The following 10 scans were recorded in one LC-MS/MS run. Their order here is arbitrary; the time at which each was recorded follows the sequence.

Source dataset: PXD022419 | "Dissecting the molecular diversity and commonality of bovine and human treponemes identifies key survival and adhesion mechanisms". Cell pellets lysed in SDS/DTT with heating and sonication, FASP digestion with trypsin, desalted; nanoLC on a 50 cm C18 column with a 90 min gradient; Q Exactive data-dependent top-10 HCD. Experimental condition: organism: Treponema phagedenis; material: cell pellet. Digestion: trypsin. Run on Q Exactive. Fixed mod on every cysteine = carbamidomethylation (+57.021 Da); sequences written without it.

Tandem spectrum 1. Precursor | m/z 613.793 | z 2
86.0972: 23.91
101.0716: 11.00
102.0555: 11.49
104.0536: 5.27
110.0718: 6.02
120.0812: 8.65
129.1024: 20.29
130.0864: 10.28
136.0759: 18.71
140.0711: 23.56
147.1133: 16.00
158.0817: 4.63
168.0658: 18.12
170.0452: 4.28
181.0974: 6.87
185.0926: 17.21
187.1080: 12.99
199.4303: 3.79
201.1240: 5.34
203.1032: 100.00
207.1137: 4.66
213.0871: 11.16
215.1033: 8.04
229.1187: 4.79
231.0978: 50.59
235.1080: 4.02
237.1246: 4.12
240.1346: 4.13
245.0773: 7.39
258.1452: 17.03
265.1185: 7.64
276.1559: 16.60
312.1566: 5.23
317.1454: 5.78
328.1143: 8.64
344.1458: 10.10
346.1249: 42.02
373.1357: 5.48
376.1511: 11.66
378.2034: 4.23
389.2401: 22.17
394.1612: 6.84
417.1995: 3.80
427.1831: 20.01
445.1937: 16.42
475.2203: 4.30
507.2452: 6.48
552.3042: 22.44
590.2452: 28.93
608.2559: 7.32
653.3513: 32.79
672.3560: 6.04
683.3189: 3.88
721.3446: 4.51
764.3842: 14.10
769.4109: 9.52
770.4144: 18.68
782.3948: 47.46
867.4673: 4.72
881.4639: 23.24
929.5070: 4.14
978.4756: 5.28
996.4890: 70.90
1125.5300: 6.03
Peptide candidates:
1. TEDVETYIEK | 99%
Peak annotations: 147.1133 is y1 | 276.1559 is y2 | 389.2401 is y3 | 552.3042 is y4 | 653.3513 is y5 | 782.3948 is y6 | 881.4639 is y7 | 996.4890 is y8 | 1125.5300 is y9 | 231.0978 is b2 | 346.1249 is b3 | 445.1937 is b4 | 129.1024 is y1-H2O | 130.0864 is y1-NH3 | 258.1452 is y2-H2O | 764.3842 is y6-H2O | 978.4756 is y8-H2O | 213.0871 is b2-H2O | 328.1143 is b3-H2O | 427.1831 is b4-H2O | 203.1032 is a2 | 417.1995 is a4 | 187.1080 is int DV-CO | 201.1240 is int VE-CO | 215.1033 is int DV | 229.1187 is int VE | 237.1246 is int TY-CO | 245.0773 is int ED | 265.1185 is int TY | 344.1458 is int EDV | 376.1511 is int ETY-H2O | 378.2034 is int TYI | 394.1612 is int ETY | 507.2452 is int ETYI | 86.0972 is Imm-L/I | 102.0555 is Imm-E | 136.0759 is Imm-Y
RT (min): 40.5

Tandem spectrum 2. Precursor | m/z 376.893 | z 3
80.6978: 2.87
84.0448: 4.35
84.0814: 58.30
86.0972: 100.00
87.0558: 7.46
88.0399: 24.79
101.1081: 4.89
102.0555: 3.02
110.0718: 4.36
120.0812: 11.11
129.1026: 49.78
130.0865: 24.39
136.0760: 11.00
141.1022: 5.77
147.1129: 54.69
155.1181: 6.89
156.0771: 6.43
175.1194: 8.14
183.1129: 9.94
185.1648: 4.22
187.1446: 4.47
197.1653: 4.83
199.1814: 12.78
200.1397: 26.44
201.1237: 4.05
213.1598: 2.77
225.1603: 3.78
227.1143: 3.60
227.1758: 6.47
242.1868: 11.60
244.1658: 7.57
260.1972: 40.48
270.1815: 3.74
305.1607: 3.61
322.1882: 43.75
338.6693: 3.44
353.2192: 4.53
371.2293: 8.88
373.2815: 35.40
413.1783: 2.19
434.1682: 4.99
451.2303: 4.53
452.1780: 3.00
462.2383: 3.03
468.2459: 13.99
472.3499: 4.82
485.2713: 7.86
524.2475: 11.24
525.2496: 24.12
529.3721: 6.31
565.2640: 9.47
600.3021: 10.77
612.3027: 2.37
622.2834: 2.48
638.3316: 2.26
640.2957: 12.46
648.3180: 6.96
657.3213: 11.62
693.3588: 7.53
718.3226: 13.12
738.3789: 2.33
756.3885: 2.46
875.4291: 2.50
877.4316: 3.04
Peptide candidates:
1. KLENDGVILK | 99%
Peak annotations: 147.1129 is y1 | 260.1972 is y2 | 373.2815 is y3 | 187.1446 is y3^2+ | 472.3499 is y4 | 529.3721 is y5 | 242.1868 is b2 | 371.2293 is b3 | 485.2713 is b4 | 600.3021 is b5 | 657.3213 is b6 | 756.3885 is b7 | 129.1026 is y1-H2O | 130.0865 is y1-NH3 | 225.1603 is b2-NH3 | 353.2192 is b3-H2O | 468.2459 is b4-NH3 | 640.2957 is b6-NH3 | 738.3789 is b7-H2O | 101.1081 is a1 | 185.1648 is int VI-CO | 199.1814 is int IL-CO | 213.1598 is int VI | 227.1758 is int IL | 270.1815 is int GVI | 84.0448 is Imm-E-H2O | 84.0814 is Imm-K-NH3 | 86.0972 is Imm-L/I | 87.0558 is Imm-N | 88.0399 is Imm-D | 102.0555 is Imm-E
RT (min): 30.1

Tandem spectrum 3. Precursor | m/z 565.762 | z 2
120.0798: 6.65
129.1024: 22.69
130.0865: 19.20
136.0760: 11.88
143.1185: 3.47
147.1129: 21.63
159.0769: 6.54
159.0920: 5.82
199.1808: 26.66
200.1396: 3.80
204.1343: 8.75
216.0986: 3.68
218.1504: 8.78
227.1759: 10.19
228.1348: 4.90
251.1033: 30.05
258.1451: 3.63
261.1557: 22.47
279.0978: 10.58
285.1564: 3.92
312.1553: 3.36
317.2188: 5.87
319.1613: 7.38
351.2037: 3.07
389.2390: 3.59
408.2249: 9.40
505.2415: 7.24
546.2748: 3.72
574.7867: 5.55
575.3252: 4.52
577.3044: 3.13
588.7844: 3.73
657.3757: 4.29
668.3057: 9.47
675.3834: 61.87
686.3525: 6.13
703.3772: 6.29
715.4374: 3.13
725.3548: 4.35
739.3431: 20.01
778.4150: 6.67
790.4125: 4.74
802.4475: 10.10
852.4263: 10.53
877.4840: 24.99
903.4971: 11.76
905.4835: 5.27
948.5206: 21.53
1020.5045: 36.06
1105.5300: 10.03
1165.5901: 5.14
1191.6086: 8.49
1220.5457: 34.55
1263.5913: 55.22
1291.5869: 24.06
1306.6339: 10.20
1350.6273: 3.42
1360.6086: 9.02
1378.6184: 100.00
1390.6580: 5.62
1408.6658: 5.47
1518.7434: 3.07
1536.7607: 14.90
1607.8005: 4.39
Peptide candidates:
1. DYLAYWDGK | 99%
Peak annotations: 147.1129 is y1 | 204.1343 is y2 | 319.1613 is y3 | 505.2415 is y4 | 668.3057 is y5 | 739.3431 is y6 | 852.4263 is y7 | 279.0978 is b2 | 129.1024 is y1-H2O | 130.0865 is y1-NH3 | 251.1033 is a2 | 136.0760 is Imm-Y | 159.0920 is Imm-W
Probably mixed in: IILDPGIGFGK [z=2] - 227.1759 is b2 | 351.2037 is y3 | 408.2249 is y4 | 675.3834 is y7 | 790.4125 is y8 | 903.4971 is y9
RT (min): 59.4

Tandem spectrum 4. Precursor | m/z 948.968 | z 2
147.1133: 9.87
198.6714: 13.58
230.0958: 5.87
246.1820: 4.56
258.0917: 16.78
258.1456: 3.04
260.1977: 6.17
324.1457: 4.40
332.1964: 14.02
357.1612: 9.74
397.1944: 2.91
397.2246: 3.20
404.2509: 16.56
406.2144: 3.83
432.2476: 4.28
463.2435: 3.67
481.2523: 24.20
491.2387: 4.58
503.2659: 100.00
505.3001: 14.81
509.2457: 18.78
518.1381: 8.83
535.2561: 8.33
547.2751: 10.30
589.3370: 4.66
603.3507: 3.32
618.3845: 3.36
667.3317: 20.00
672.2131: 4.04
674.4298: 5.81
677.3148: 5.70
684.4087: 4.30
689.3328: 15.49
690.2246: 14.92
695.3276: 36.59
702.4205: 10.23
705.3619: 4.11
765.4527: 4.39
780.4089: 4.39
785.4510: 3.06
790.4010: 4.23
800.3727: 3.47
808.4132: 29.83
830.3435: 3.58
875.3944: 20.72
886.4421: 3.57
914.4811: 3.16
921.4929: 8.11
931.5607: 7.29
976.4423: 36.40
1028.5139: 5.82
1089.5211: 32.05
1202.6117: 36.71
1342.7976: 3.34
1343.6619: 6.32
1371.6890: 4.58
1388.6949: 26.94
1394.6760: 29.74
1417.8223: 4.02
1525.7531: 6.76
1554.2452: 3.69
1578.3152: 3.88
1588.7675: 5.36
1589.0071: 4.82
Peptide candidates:
1. GINSHWLLTGEGEPCVK | 99%
Peak annotations: 147.1133 is y1 | 246.1820 is y2 | 406.2144 is y3 | 503.2659 is y4 | 689.3328 is y6 | 875.3944 is y8 | 976.4423 is y9 | 1089.5211 is y10 | 1202.6117 is y11 | 1388.6949 is y12 | 1525.7531 is y13 | 509.2457 is b5 | 695.3276 is b6 | 808.4132 is b7 | 921.4929 is b8 | 1394.6760 is b13 | 491.2387 is b5-H2O | 677.3148 is b6-H2O | 790.4010 is b7-H2O | 481.2523 is a5 | 667.3317 is a6 | 230.0958 is int PC-CO | 258.0917 is int PC | 324.1457 is int HW | 357.1612 is int PCV
RT (min): 50.1

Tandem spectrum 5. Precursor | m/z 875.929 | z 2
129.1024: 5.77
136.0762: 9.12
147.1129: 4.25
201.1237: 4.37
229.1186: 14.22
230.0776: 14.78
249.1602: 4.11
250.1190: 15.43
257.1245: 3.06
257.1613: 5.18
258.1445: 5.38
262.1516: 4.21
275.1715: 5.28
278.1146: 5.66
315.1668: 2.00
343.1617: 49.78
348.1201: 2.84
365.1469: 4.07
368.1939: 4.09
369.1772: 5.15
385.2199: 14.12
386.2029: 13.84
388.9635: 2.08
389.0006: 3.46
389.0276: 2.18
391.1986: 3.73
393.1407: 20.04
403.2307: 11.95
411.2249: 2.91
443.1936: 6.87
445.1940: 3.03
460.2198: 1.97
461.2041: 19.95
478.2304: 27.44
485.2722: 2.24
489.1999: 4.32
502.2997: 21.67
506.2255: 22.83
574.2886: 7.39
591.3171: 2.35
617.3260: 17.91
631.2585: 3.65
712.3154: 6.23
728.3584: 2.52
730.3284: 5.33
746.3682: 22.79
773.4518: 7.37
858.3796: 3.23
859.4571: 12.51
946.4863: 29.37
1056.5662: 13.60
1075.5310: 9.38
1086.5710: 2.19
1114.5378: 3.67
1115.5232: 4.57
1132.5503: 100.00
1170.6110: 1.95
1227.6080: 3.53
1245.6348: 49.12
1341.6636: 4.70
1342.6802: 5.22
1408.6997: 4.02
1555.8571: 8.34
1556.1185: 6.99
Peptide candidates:
1. IDNYIGESIEDVQQK | 99%
Peak annotations: 147.1129 is y1 | 275.1715 is y2 | 403.2307 is y3 | 502.2997 is y4 | 617.3260 is y5 | 746.3682 is y6 | 859.4571 is y7 | 946.4863 is y8 | 1075.5310 is y9 | 1132.5503 is y10 | 1245.6348 is y11 | 1408.6997 is y12 | 229.1186 is b2 | 343.1617 is b3 | 506.2255 is b4 | 129.1024 is y1-H2O | 257.1613 is y2-H2O | 258.1445 is y2-NH3 | 385.2199 is y3-H2O | 386.2029 is y3-NH3 | 485.2722 is y4-NH3 | 728.3584 is y6-H2O | 1114.5378 is y10-H2O | 1115.5232 is y10-NH3 | 489.1999 is b4-NH3 | 201.1237 is a2 | 315.1668 is a3 | 478.2304 is a4 | 230.0776 is int DN | 250.1190 is int NY-CO | 257.1245 is int QQ | 278.1146 is int NY | 391.1986 is int NYI | 393.1407 is int DNY | 445.1940 is int SIED | 136.0762 is Imm-Y
RT (min): 53.6

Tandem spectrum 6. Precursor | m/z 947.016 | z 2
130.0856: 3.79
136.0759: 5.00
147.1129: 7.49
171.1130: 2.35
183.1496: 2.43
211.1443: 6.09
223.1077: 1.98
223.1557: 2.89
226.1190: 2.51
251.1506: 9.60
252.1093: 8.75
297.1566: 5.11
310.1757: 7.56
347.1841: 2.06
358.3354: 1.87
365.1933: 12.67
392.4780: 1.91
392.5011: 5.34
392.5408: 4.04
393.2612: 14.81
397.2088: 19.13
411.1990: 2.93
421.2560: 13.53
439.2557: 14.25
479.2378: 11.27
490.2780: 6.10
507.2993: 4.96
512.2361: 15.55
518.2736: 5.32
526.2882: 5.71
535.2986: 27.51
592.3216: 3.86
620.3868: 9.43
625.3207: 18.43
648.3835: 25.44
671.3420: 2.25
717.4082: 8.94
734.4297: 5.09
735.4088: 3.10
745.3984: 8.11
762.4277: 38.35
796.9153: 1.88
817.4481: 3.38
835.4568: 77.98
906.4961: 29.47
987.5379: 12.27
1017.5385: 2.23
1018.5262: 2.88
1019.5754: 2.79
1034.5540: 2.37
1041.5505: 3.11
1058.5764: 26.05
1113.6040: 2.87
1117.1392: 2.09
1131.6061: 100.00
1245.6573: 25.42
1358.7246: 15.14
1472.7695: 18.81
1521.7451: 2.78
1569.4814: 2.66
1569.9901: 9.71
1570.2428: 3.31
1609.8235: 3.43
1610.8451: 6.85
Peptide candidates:
1. AVLHNLNPQAPIIDSYK | 99%
Peak annotations: 147.1129 is y1 | 310.1757 is y2 | 397.2088 is y3 | 512.2361 is y4 | 625.3207 is y5 | 835.4568 is y7 | 906.4961 is y8 | 1034.5540 is y9 | 1131.6061 is y10 | 1245.6573 is y11 | 1358.7246 is y12 | 1472.7695 is y13 | 1609.8235 is y14 | 171.1130 is b2 | 421.2560 is b4 | 535.2986 is b5 | 648.3835 is b6 | 762.4277 is b7 | 987.5379 is b9 | 1058.5764 is b10 | 130.0856 is y1-NH3 | 817.4481 is y7-H2O | 1113.6040 is y10-H2O | 796.9153 is y14-NH3^2+ | 518.2736 is b5-NH3 | 745.3984 is b7-NH3 | 1041.5505 is b10-NH3 | 393.2612 is a4 | 620.3868 is a6 | 734.4297 is a7 | 183.1496 is int PI-CO | 211.1443 is int PI | 223.1557 is int LH-CO | 226.1190 is int PQ | 251.1506 is int LH | 252.1093 is int HN | 297.1566 is int PQA | 365.1933 is int LHN | 411.1990 is int NPQA | 439.2557 is int PIID | 479.2378 is int HNLN | 526.2882 is int PIIDS | 136.0759 is Imm-Y
RT (min): 47.3

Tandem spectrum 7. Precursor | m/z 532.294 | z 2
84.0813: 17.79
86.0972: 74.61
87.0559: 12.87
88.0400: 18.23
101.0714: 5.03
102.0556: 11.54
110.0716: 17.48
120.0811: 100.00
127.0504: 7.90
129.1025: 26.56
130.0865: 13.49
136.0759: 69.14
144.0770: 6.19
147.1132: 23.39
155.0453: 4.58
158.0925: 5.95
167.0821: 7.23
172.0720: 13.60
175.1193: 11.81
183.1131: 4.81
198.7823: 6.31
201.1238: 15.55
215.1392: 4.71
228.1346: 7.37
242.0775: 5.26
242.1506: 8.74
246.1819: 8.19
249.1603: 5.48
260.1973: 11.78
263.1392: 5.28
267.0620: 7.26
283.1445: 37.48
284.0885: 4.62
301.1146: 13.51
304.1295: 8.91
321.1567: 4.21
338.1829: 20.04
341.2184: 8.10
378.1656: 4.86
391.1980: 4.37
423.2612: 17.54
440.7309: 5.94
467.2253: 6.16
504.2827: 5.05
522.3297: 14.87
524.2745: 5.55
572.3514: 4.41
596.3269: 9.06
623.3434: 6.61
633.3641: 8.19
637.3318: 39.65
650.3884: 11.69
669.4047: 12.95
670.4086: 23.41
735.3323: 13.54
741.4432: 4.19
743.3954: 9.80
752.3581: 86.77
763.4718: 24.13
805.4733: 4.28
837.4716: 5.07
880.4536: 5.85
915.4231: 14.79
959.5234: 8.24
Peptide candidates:
1. NGELQVYIK | 99%
Peak annotations: 147.1132 is y1 | 260.1973 is y2 | 423.2612 is y3 | 522.3297 is y4 | 650.3884 is y5 | 763.4718 is y6 | 172.0720 is b2 | 301.1146 is b3 | 129.1025 is y1-H2O | 130.0865 is y1-NH3 | 633.3641 is y5-NH3 | 155.0453 is b2-NH3 | 284.0885 is b3-NH3 | 87.0559 is a1 | 144.0770 is a2 | 341.2184 is int LQV | 391.1980 is int QVY | 504.2827 is int LQVY | 84.0813 is Imm-K-NH3 | 86.0972 is Imm-L/I | 101.0714 is Imm-Q | 102.0556 is Imm-E | 136.0759 is Imm-Y
Probably mixed in: FYDGIEYR [z=2] - 175.1193 is y1 | 338.1829 is y2 | 467.2253 is y3 | 637.3318 is y5 | 752.3581 is y6 | 915.4231 is y7
RT (min): 42.1

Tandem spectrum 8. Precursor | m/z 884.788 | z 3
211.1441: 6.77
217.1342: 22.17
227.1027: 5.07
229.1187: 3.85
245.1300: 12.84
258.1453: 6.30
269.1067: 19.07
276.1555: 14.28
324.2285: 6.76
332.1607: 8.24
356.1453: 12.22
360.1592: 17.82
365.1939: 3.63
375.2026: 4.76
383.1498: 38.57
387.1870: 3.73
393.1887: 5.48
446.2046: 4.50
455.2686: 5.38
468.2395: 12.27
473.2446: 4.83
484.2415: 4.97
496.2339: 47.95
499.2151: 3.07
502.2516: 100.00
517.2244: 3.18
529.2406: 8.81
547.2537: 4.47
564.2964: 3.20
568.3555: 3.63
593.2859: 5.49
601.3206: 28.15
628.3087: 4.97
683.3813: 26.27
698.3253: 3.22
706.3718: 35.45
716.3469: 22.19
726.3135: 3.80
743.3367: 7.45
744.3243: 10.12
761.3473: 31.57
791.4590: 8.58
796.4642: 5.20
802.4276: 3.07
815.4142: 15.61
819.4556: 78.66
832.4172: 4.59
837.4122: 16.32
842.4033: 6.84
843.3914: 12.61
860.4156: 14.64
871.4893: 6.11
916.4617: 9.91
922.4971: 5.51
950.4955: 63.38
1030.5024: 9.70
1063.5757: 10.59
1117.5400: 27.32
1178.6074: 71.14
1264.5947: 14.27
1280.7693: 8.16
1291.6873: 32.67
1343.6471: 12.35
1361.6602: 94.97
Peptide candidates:
1. MHNIPLIMIDIPFSNTVDVPEEK | 99%
Peak annotations: 276.1555 is y2 | 502.2516 is y4 | 601.3206 is y5 | 716.3469 is y6 | 815.4142 is y7 | 916.4617 is y8 | 1030.5024 is y9 | 1117.5400 is y10 | 1264.5947 is y11 | 1361.6602 is y12 | 269.1067 is b2 | 383.1498 is b3 | 496.2339 is b4 | 593.2859 is b5 | 706.3718 is b6 | 819.4556 is b7 | 950.4955 is b8 | 1063.5757 is b9 | 1178.6074 is b10 | 1291.6873 is b11 | 258.1453 is y2-H2O | 387.1870 is y3-H2O | 484.2415 is y4-H2O | 1343.6471 is y12-H2O | 802.4276 is b7-NH3 | 468.2395 is a4 | 791.4590 is a7 | 922.4971 is a8 | 211.1441 is int IP | 227.1027 is int PE | 229.1187 is int ID | 245.1300 is int IM | 324.2285 is int IPL | 332.1607 is int PFS | 356.1453 is int PEE | 360.1592 is int MID | 365.1939 is int HNI | 446.2046 is int PFSN | 455.2686 is int PLIM | 473.2446 is int IMID | 547.2537 is int PFSNT | 568.3555 is int PLIMI | 683.3813 is int PLIMID
RT (min): 75.8

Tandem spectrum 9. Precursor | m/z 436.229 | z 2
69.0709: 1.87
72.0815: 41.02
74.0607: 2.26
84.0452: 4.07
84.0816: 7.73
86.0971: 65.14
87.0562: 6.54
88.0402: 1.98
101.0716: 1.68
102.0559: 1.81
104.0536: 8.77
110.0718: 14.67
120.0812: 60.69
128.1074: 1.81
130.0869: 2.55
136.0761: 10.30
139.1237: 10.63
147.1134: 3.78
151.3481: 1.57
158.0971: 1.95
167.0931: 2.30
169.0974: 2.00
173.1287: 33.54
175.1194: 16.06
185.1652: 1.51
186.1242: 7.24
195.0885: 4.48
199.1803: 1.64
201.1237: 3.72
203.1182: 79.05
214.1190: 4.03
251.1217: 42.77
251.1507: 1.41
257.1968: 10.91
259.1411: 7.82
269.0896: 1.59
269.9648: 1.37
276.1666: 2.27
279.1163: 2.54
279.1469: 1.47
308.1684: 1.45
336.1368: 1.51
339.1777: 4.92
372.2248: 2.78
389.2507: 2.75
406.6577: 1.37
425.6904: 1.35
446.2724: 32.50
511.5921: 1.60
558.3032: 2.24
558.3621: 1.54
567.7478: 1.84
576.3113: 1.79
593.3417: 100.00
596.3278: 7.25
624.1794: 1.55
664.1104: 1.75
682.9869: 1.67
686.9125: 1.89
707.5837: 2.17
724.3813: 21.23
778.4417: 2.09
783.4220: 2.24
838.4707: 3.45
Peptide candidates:
1. FMFGLTR | 99%
Peak annotations: 175.1194 is y1 | 276.1666 is y2 | 389.2507 is y3 | 446.2724 is y4 | 593.3417 is y5 | 724.3813 is y6 | 279.1163 is b2 | 259.1411 is y2-NH3 | 372.2248 is y3-NH3 | 576.3113 is y5-NH3 | 251.1217 is a2 | 336.1368 is int MFG | 74.0607 is Imm-T | 86.0971 is Imm-L/I | 104.0536 is Imm-M | 120.0812 is Imm-F
RT (min): 55.5

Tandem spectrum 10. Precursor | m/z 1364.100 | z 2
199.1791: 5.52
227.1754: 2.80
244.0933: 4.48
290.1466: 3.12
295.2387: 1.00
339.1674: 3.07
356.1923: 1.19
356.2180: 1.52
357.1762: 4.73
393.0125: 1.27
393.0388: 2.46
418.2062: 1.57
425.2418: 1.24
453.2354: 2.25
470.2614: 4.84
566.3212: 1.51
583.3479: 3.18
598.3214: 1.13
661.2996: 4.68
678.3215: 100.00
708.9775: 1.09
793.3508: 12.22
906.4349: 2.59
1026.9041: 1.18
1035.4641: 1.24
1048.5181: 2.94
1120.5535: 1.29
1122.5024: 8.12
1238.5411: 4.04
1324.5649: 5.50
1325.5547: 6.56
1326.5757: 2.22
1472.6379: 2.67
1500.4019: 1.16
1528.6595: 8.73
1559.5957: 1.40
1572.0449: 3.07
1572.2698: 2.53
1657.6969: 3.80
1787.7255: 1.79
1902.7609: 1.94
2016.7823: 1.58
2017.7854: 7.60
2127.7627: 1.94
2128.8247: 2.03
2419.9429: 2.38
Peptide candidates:
1. IIENLQDDEEGFSDSEIDPYQDR | 99%
Peak annotations: 290.1466 is y2 | 418.2062 is y3 | 678.3215 is y5 | 793.3508 is y6 | 906.4349 is y7 | 1035.4641 is y8 | 1122.5024 is y9 | 1324.5649 is y11 | 1528.6595 is y13 | 1657.6969 is y14 | 2016.7823 is y17 | 227.1754 is b2 | 356.2180 is b3 | 470.2614 is b4 | 583.3479 is b5 | 661.2996 is y5-NH3 | 453.2354 is b4-NH3 | 566.3212 is b5-NH3 | 1238.5411 is b11-H2O | 1472.6379 is b13-H2O | 199.1791 is a2 | 244.0933 is int EN | 339.1674 is int IEN-H2O | 356.1923 is int NLQ | 357.1762 is int IEN
RT (min): 60.8